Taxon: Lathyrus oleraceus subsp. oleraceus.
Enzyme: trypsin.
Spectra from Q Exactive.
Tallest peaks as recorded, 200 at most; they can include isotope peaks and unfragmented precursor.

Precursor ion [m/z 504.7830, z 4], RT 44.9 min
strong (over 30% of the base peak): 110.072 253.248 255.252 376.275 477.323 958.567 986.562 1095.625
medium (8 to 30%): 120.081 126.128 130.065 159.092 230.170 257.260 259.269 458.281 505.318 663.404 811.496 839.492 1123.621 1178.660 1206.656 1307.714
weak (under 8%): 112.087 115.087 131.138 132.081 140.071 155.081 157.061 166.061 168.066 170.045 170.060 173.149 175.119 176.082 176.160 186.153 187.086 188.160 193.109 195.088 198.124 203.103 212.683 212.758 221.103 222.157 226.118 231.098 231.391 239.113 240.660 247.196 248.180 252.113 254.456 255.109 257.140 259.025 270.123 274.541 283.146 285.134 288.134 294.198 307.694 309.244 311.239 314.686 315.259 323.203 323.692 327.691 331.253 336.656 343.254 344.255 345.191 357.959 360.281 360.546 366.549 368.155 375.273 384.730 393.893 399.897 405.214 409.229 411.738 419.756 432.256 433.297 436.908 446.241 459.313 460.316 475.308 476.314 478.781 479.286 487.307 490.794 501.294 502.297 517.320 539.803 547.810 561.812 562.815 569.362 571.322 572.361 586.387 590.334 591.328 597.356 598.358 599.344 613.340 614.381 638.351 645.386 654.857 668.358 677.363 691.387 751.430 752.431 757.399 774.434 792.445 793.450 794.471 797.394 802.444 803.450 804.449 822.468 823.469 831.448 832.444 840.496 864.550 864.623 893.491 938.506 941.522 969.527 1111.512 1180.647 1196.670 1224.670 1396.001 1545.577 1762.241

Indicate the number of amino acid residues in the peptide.
Number of residues: 13.

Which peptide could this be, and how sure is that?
{"[+229.1629]-LDRPGAFHTEWTK[+229.1629]": "99%"}

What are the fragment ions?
[(110.072, "immonium H"), (112.087, "immonium R-NH3"), (120.081, "immonium F"), (126.128, "reporter ion"), (131.138, "reporter ion"), (155.081, "int. PG"), (159.092, "immonium W"), (203.103, "int. TE-CO"), (221.103, "int. HT-H2O"), (226.118, "int. PGA"), (230.170, "intact tag"), (231.098, "int. TE"), (239.113, "int. HT"), (257.140, "int. FH-CO"), (270.123, "int. WT-H2O"), (285.134, "int. FH"), (288.134, "int. WT"), (307.694, "b3 2+"), (315.259, "a1"), (323.203, "y3-H2O 2+"), (323.692, "y3-NH3 2+"), (343.254, "b1"), (344.255, "b1 isotope"), (368.155, "int. HTE"), (376.275, "y1"), (384.730, "b5 2+"), (411.738, "b6-NH3 2+"), (458.281, "b2"), (459.313, "y2-H2O"), (460.316, "y2-H2O isotope"), (477.323, "y2"), (586.387, "a3"), (597.356, "b3-NH3"), (598.358, "b3-NH3 isotope"), (614.381, "b3"), (645.386, "y3-H2O"), (663.404, "y3"), (668.358, "b10-H2O 2+"), (677.363, "b10 2+"), (751.430, "b5-NH3"), (752.431, "b5-NH3 isotope"), (774.434, "y4-H2O"), (792.445, "y4"), (793.450, "y4 isotope"), (811.496, "a6"), (822.468, "b6-NH3"), (823.469, "b6-NH3 isotope"), (839.492, "b6"), (840.496, "b6 isotope"), (893.491, "y5"), (958.567, "a7"), (969.527, "b7-NH3"), (986.562, "b7"), (1095.625, "a8"), (1123.621, "b8"), (1196.670, "a9"), (1206.656, "b9-H2O"), (1224.670, "b9")]

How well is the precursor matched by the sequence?
The calculated value is m/z 504.7821, and the resulting error is +1.7 ppm.